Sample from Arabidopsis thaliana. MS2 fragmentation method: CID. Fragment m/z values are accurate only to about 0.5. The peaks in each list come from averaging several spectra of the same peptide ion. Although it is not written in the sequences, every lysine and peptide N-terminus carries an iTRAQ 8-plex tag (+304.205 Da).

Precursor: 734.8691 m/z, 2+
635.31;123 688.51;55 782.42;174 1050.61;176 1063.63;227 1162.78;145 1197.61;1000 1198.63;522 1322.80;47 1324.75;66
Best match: NMHFYAEPR
Estimated confidence: 99%
Mods: only the fixed ones
Theoretical neutral mass: 1467.7236 Da
Share of listed intensity explained: 79%
Bond coverage: 4 of 8
Source protein: Chloroplast stem-loop binding protein of 41 kDa a, chloroplastic (CSP41A, Q9LYA9)
Protein positions: 345-353
Organism: Arabidopsis thaliana
Order taken from the database: M2-H3, Y5-E7, P8-R9
Ions assigned:
635.31;123(y5) 688.51;55(?) 782.42;174(y6) 1050.61;176(y8) 1063.63;227(?) 1162.78;145(?) 1197.61;1000(b7) 1198.63;522(b7 isotope) 1322.80;47(?) 1324.75;66(?)